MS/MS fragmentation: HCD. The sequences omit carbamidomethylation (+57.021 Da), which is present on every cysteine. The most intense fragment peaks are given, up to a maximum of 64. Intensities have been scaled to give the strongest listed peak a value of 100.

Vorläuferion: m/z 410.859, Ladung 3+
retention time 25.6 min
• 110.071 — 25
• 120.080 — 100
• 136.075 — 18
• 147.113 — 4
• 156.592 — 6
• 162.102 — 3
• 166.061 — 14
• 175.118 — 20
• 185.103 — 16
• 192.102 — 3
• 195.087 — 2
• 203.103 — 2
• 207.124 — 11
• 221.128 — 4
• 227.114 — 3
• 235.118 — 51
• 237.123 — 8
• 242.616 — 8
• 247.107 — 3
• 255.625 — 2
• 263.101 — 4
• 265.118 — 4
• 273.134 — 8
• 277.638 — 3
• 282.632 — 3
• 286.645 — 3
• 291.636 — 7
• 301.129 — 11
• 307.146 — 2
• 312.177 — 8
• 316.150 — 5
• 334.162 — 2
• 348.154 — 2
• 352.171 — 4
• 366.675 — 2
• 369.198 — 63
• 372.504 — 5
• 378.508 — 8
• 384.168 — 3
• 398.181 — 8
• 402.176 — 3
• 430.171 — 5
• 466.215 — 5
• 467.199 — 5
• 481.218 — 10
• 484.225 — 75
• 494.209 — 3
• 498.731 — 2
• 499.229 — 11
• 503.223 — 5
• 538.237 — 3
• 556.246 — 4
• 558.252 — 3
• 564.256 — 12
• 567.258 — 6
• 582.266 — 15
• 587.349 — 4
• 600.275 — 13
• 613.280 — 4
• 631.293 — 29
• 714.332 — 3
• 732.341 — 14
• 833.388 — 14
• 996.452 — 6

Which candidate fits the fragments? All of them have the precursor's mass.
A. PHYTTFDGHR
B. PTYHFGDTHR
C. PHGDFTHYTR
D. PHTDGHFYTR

A, namely PHYTTFDGHR.

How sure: 99%
Peaks accounted for:
mz,ion
175.118,y_1
312.177,y_2
156.592,y_2++
369.198,y_3
185.103,y_3++
484.225,y_4
242.616,y_4++
631.293,y_5
316.150,y_5++
732.341,y_6
366.675,y_6++
833.388,y_7
996.452,y_8
498.731,y_8++
567.258,y_9++
378.508,y_9+++
235.118,b_2
398.181,b_3
499.229,b_4
600.275,b_5
352.171,y_3-NH3
466.215,y_4-H2O
467.199,y_4-NH3
613.280,y_5-H2O
307.146,y_5-H2O++
714.332,y_6-H2O
558.252,y_9-H2O++
481.218,b_4-H2O
582.266,b_5-H2O
291.636,b_5-H2O++
207.124,a_2
195.087,int. GH
203.103,int. TT
237.123,int. YT-CO
247.107,int. YT-H2O
263.101,int. FD
265.118,int. YT
273.134,int. HY-CO
301.129,int. HY
384.168,int. HYT-H2O
402.176,int. HYT
503.223,int. HYTT
110.071,imm H
120.080,imm F
136.075,imm Y